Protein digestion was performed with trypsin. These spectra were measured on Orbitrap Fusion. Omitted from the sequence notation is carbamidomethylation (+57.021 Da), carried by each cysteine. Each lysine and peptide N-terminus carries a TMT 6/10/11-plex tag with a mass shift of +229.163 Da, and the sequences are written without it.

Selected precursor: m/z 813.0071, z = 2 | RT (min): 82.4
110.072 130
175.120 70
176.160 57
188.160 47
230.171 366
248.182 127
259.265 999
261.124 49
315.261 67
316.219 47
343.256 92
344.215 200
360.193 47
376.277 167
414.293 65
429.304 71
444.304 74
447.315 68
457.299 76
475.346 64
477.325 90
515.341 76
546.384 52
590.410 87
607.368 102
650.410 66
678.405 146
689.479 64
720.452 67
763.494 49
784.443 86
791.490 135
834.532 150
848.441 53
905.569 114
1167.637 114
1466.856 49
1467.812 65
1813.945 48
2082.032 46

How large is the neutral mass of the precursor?
Take the m/z, subtract 1.00728, multiply what remains by 2, and you get 1624.000 Da.

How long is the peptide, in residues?
10 residues long.

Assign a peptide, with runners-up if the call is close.
LTYLPYVVKA (firm)

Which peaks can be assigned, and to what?
230.17 [intact tag] | 791.49 [y5-NH3] | 905.57 [y6] | 607.37 [b3] | 343.26 [b1] | 444.30 [b2] | 429.30 [y2-H2O] | 447.32 [y2] | 315.26 [a1] | 720.45 [b4] | 546.38 [y3]

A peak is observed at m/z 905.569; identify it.
The peak at m/z 905.569 is y6: the last 6 residues (PYVVKA), charge 1+.

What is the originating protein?
Dihydrolipoyllysine-residue acetyltransferase component of pyruvate dehydrogenase complex (pdhC, P21883), residues 267 to 276.